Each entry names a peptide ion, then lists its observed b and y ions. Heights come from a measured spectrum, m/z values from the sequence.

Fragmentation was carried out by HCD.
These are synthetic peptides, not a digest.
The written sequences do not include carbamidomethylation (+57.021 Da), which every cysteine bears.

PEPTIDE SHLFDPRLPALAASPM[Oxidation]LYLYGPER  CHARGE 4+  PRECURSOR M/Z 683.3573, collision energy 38
175.119 32.6 (y1)
225.098 80.0 (b2)
338.182 48.9 (b3)
401.214 10.7 (y3)
458.236 66.3 (y4)
485.251 6.3 (b4)
567.806 5.1 (b10++)
600.278 57.4 (b5)
621.299 100.0 (y5)
624.348 27.9 (b11++)
627.813 7.4 (y10++)
659.867 36.5 (b12++)
695.385 32.4 (b13++)
734.383 64.9 (y6)
738.902 21.1 (b14++)
860.946 9.4 (b16++)
897.446 41.5 (y7)
966.516 4.8 (b8)
1010.531 27.1 (y8)
1389.764 5.4 (b13)
1476.796 6.6 (b14)

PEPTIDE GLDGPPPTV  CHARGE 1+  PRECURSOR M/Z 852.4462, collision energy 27
171.113 1.8 (b2)
219.134 0.7 (y2)
286.140 1.0 (b3)
316.187 5.5 (y3)
343.161 6.5 (b4)
413.239 78.8 (y4)
440.214 21.6 (b5)
510.292 100.0 (y5)
537.267 17.1 (b6)
567.314 21.4 (y6)
634.320 1.6 (b7)
682.341 6.6 (y7)
735.367 8.2 (b8)

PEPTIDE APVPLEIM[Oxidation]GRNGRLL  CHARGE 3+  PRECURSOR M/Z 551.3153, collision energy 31
132.102 6.9 (y1)
169.097 28.5 (b2)
268.166 9.2 (b3)
523.300 2.2 (y9++)
587.822 8.9 (y10++)
644.364 8.2 (y11++)
692.890 100.0 (y12++)
728.453 6.4 (y6)
742.424 12.4 (y13++)
790.951 2.2 (y14++)

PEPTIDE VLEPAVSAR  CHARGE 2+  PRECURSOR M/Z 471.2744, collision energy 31
175.119 4.0 (y1)
213.160 40.6 (b2)
246.156 2.3 (y2)
300.677 25.9 (y6++)
333.188 17.7 (y3)
342.202 3.9 (b3)
432.257 9.2 (y4)
503.294 13.6 (y5)
510.292 0.2 (b5)
600.346 100.0 (y6)
729.389 38.7 (y7)
842.473 6.5 (y8)

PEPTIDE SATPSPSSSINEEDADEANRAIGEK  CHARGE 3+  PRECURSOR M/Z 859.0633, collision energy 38
147.113 49.0 (y1)
159.076 100.0 (b2)
260.124 42.3 (b3)
276.155 11.5 (y2)
333.177 80.8 (y3)
357.177 19.4 (b4)
446.261 24.0 (y4)
494.265 14.6 (y9++)
517.298 15.4 (y5)
541.262 9.0 (b6)
551.778 6.8 (y10++)
587.297 19.7 (y11++)
673.399 9.6 (y6)
709.331 13.0 (y13++)
715.326 11.7 (b8)
773.853 15.0 (y14++)
787.442 17.6 (y7)
830.874 30.3 (y15++)
858.479 47.4 (y8)
887.416 6.3 (y16++)
930.932 10.7 (y17++)
974.448 21.6 (y18++)
987.522 83.9 (y9)
1017.964 20.0 (y19++)
1066.491 14.3 (y20++)
1102.549 43.3 (y10)
1173.586 70.5 (y11)
1288.613 54.7 (y12)
1417.655 37.6 (y13)
1546.698 22.1 (y14)
1660.741 31.5 (y15)
1773.825 5.9 (y16)

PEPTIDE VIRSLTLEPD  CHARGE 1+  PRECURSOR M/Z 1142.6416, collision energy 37
213.160 58.2 (b2)
231.098 52.7 (y2)
369.261 75.0 (b3)
456.293 31.8 (b4)
670.425 31.0 (b6)
912.551 100.0 (b8)
1009.604 26.9 (b9)

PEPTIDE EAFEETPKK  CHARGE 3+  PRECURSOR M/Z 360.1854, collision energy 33
147.113 27.4 (y1)
186.634 6.5 (y3++)
201.087 3.4 (b2)
237.158 9.1 (y4++)
275.208 24.6 (y2)
301.679 0.9 (y5++)
366.200 3.9 (y6++)
372.261 100.0 (y3)
439.735 5.7 (y7++)
473.308 30.9 (y4)
477.198 0.5 (b4)
602.351 21.9 (y5)
731.393 25.5 (y6)
878.462 0.7 (y7)

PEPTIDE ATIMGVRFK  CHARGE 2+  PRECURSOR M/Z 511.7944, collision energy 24
147.113 22.5 (y1)
173.092 20.8 (b2)
286.176 26.2 (b3)
369.210 7.9 (y6++)
417.217 7.4 (b4)
425.752 74.0 (y7++)
450.282 10.4 (y3)
474.238 5.0 (b5)
476.276 34.7 (y8++)
549.351 9.0 (y4)
606.372 91.3 (y5)
729.408 8.9 (b7)
737.413 100.0 (y6)
850.497 37.9 (y7)
876.476 5.5 (b8)

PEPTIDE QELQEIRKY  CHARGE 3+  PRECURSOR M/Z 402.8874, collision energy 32
182.081 53.5 (y1)
233.642 4.8 (y3++)
258.108 21.2 (b2)
290.184 65.6 (y4++)
310.176 22.6 (y2)
354.706 31.6 (y5++)
371.193 20.7 (b3)
418.735 49.0 (y6++)
449.243 55.7 (b7++)
466.277 70.6 (y3)
475.277 54.4 (y7++)
513.291 55.3 (b8++)
539.798 5.8 (y8++)
579.361 75.4 (y4)
708.404 100.0 (y5)
836.462 38.8 (y6)
949.547 1.5 (y7)

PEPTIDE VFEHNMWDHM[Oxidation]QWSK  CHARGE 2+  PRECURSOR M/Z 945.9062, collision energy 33
147.113 18.2 (y1)
234.145 54.6 (y2)
247.144 37.0 (b2)
376.187 8.0 (b3)
420.224 69.1 (y3)
513.246 56.9 (b4)
548.283 30.3 (y4)
598.751 20.3 (b9++)
627.289 63.9 (b5)
672.268 26.4 (b10++)
689.787 7.4 (y10++)
695.318 26.4 (y5)
736.298 36.3 (b11++)
758.316 100.0 (y11++)
758.329 100.0 (b6)
822.838 14.8 (y12++)
829.337 6.7 (b12++)
832.377 63.6 (y6)
872.853 9.7 (b13++)
896.372 20.3 (y13++)
944.408 20.6 (b7)
947.404 23.0 (y7)
1059.435 52.4 (b8)
1133.483 37.5 (y8)
1196.494 22.4 (b9)
1264.524 24.3 (y9)
1343.530 11.9 (b10)
1378.567 24.1 (y10)
1471.588 9.3 (b11)